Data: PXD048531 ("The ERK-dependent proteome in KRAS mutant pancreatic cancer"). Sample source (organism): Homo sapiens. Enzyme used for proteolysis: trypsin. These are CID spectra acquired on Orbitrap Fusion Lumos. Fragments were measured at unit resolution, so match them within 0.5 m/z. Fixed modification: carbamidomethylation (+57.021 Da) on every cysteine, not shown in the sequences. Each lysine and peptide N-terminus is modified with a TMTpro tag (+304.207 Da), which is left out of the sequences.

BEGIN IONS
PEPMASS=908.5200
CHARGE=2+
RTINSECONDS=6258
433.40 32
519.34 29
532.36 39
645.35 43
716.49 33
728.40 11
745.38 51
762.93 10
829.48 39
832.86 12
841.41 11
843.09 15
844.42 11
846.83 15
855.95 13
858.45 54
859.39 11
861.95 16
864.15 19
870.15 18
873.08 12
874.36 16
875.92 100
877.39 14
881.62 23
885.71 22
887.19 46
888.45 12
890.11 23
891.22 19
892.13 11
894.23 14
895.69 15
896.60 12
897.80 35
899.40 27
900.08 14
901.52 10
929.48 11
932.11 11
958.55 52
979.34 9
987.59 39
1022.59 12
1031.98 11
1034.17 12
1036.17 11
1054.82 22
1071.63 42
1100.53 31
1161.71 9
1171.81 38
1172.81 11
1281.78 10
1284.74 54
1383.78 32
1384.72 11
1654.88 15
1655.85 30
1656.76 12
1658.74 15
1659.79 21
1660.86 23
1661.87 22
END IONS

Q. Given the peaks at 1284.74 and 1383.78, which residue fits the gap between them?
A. Peak-to-peak difference 99.04; matches valine (V), residue mass 99.07.

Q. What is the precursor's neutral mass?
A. 1815.025 Da, obtained as 2 × (m/z − 1.00728).

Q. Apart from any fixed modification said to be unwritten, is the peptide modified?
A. No modification to report.

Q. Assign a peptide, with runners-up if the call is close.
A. QVLALELPEALCR [0.99]

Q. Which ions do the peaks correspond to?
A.
mz,ion
1284.74,y11
858.45,y7
958.55,b6
745.38,y6
645.35,b3
1071.63,b7
829.48,b5
987.59,y8
532.36,b2
1171.81,y10
716.49,b4
433.40,b1
1383.78,y12
1100.53,y9
519.34,y4
899.40,p-18(2+)
1384.72,y12 13C
728.40,y6-17
841.41,y7-17
859.39,y7 13C
1172.81,y10 13C

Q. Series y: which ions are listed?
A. y4, y6, y7, y8, y9, y10, y11 and y12.